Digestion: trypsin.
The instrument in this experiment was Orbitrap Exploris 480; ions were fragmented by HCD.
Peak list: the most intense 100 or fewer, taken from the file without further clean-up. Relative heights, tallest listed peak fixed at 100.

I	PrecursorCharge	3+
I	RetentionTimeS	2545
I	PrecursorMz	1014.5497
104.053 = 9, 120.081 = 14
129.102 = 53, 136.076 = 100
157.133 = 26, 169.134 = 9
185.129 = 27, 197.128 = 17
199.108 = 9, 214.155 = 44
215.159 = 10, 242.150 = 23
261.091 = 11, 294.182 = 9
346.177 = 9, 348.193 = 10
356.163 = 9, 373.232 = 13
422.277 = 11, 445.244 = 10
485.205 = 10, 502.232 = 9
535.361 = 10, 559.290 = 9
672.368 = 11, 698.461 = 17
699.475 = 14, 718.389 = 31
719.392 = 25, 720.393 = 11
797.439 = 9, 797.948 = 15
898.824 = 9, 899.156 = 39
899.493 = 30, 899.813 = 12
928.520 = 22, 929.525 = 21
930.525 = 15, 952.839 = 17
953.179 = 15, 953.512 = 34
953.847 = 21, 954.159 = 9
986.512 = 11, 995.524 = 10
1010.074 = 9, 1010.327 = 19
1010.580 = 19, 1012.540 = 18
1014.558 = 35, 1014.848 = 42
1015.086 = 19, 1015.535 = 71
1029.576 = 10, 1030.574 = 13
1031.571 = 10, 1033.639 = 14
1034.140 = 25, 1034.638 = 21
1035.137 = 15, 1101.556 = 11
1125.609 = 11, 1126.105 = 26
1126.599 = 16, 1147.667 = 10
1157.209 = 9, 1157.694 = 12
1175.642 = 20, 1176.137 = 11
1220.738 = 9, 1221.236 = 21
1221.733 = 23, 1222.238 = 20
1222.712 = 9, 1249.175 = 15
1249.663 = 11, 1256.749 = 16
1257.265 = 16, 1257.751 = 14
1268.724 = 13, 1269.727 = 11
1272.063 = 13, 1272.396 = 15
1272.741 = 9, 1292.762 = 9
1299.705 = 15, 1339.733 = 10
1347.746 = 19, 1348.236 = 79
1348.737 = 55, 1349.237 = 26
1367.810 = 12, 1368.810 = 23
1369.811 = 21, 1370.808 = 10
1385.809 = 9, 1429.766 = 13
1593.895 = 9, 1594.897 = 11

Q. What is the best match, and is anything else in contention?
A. ALYPTFVNIGDKEPVEGTSELFVLKFK
Confidence in the match: confident

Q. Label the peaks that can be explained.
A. 120.08: imm. F | 129.10: y1-H2O | 136.08: imm. Y | 157.13: a2 | 185.13: b2 | 294.18: y2 | 346.18: int(PTF) | 348.19: b3 | 422.28: y3 | 445.24: b4 | 535.36: y4 | 559.29: int(PTFVN) | 672.37: int(PTFVNI) | 797.44: y14++ | 898.82: y24+++ | 953.18: y25+++ | 953.51: y25+++ iso1 | 953.85: y25+++ iso2 | 1125.61: y20++ | 1126.11: y20++ iso1 | 1126.60: y20++ iso2 | 1268.72: y11 | 1269.73: y11 iso1 | 1593.90: y14 | 1594.90: y14 iso1